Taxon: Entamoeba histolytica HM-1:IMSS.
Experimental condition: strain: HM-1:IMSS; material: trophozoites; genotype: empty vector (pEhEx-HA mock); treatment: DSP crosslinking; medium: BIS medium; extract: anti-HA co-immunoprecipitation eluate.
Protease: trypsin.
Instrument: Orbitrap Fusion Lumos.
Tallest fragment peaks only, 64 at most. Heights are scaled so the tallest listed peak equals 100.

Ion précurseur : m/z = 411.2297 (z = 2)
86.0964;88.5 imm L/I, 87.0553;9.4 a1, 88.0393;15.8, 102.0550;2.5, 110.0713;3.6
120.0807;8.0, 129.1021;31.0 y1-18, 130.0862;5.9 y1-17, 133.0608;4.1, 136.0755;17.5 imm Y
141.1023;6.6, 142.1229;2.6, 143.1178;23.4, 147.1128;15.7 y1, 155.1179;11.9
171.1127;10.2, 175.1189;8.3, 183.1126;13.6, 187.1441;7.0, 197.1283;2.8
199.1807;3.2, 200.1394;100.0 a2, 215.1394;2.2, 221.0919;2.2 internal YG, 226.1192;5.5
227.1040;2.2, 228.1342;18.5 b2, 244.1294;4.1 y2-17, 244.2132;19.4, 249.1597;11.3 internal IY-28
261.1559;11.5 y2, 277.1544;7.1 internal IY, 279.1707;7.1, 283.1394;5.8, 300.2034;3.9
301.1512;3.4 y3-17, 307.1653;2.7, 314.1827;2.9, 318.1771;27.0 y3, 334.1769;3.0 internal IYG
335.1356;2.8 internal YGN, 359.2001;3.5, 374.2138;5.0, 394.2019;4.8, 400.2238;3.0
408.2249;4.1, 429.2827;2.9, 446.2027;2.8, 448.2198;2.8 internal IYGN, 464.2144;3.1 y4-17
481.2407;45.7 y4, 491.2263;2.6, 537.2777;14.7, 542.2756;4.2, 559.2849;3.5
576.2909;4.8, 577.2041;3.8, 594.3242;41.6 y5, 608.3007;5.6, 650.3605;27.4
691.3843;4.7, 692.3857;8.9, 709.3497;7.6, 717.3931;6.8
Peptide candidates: {"NIIYGNK": "firm"}
PTMs: none
Error: +0.7 ppm
Protein match: proteasome endopeptidase complex (EHI_024470, C4M0I9)
Residues: 99-105